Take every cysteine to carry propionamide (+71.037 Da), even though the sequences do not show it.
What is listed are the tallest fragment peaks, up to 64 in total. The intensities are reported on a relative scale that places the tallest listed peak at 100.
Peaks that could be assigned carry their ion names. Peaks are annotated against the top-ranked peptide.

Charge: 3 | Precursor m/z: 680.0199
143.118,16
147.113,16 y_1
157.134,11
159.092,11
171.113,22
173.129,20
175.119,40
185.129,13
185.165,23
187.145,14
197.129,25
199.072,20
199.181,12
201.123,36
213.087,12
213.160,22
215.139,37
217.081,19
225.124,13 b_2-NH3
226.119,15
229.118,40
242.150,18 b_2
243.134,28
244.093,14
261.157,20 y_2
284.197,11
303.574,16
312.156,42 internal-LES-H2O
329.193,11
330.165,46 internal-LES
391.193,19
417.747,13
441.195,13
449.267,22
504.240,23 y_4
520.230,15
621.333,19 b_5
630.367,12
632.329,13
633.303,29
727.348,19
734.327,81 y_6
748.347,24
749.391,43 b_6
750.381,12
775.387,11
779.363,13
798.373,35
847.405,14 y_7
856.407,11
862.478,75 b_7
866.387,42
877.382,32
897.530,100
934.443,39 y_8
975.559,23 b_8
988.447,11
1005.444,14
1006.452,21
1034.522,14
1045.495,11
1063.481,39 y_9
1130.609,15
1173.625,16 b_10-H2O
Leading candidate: IQHLEQLLESITENENK
Match confidence: 0.99
Alternative assignments: none found
Calculated monoisotopic mass: 2037.0378 Da | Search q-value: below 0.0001 | Neutral mass: 2037.038 Da

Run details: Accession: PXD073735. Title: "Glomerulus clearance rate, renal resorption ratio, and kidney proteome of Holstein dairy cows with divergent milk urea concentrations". Sampled organism(s): Bos taurus. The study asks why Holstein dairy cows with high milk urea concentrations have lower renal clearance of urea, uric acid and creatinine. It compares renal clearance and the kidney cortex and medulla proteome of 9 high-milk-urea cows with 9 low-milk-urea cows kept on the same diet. The sample: strain: German Holstein; material: kidney cortex and medulla; medium: total mixed ration, 15% crude protein. Digestion: trypsin. Spectra were acquired on Q Exactive HF.